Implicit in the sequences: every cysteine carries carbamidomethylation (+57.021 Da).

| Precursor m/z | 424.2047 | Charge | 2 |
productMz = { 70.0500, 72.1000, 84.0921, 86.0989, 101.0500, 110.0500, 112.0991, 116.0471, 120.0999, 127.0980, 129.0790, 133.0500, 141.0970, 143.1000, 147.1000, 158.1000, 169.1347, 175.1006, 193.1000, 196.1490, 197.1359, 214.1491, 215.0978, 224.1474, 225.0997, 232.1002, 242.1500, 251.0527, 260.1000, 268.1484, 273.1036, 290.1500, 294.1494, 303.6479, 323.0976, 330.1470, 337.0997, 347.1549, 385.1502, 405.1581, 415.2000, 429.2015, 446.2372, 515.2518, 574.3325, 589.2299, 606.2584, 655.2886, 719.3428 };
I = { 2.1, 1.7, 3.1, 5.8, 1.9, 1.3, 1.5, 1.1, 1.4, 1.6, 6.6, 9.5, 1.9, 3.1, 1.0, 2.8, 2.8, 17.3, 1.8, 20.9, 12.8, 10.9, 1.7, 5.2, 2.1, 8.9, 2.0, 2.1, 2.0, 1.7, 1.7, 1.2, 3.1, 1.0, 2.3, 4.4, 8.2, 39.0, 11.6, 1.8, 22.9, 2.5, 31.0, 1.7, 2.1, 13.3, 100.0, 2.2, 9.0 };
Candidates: {"QICVGDR": 0.85}
Chemical formula: C33H58N12O12S
Matched intensity: 52%
Bonds covered: 4 of 6
Protein: Cathepsin G (CTSG, P08311)
Protein's organism: Homo sapiens
Neutral mass: 846.395 Da
Assignments: L/I immonium at 86.0989; b2+ at 242.1500; y2+ at 290.1500; y3-NH3+ at 330.1470; b3-NH3+ at 385.1502; prec-H2O++ at 415.2000; y4-NH3+ at 429.2015; y4+ at 446.2372; y5-NH3+ at 589.2299; y5+ at 606.2584; b6-H2O+ at 655.2886; y6+ at 719.3428

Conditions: organism=Homo sapiens. The study profiles the proteome of cutaneous squamous cell carcinoma against normal skin using formalin-fixed paraffin-embedded, laser-capture microdissected tissue. Tumor and matched normal skin from the same patients were analysed by label-free LC-MS/MS, and the altered proteins were checked against public protein and gene expression databases. Recorded for this sample: material: skin tissue, formalin-fixed paraffin-embedded, laser-capture microdissected; clinical group: cutaneous squamous cell carcinoma tumor. Enzyme: trypsin. Which instrument? LTQ Orbitrap.